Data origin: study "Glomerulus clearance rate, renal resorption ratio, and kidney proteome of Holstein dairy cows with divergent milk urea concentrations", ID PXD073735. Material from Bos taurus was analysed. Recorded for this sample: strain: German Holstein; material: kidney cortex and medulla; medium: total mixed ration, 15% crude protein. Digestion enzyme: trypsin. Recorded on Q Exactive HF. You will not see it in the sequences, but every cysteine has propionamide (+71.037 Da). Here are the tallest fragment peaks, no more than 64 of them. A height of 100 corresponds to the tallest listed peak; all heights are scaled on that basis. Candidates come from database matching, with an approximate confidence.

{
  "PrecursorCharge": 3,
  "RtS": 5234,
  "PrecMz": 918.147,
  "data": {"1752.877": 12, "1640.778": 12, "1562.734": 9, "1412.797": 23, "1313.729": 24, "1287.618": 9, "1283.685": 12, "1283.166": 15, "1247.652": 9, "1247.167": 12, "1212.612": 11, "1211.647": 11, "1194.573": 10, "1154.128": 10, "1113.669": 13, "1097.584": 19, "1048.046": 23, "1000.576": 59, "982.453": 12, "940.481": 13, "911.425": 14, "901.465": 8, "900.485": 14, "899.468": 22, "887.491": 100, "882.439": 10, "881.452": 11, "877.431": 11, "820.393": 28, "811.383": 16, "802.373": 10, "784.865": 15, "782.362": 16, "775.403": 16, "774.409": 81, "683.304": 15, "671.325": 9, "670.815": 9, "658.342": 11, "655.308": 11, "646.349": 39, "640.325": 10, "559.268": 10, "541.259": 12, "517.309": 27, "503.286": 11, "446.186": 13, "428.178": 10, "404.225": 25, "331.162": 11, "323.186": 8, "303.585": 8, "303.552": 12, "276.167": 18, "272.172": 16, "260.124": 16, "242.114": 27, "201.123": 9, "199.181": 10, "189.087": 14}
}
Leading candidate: TSAADLVTETDHVVEALILQELQTR (confident)
Mods: none; Intensity explained: 67%; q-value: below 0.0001; Protein: Inositol-1-monophosphatase (IMPA2, E1BPR2); Protein positions: 104-128; Taxon: Bos taurus
Peaks accounted for:
- 189.087: b(2)
- 201.123: internal VT
- 242.114: b(3)-H2O
- 260.124: b(3)
- 276.167: y(2)
- 331.162: b(4)
- 404.225: y(3)
- 428.178: b(5)-H2O
- 446.186: b(5)
- 517.309: y(4)
- 541.259: b(6)-H2O
- 559.268: b(6)
- 640.325: b(7)-H2O
- 646.349: y(5)
- 658.342: b(7)
- 670.815: b(13)++
- 774.409: y(6)
- 784.865: b(15)++
- 811.383: b(16)-H2O++
- 820.393: b(16)++
- 887.491: y(7)
- 1000.576: y(8)
- 1048.046: y(18)++
- 1097.584: y(19)++
- 1113.669: y(9)
- 1154.128: y(20)++
- 1211.647: y(21)++
- 1247.167: y(22)++
- 1313.729: y(11)
- 1412.797: y(12)
- 1752.877: b(17)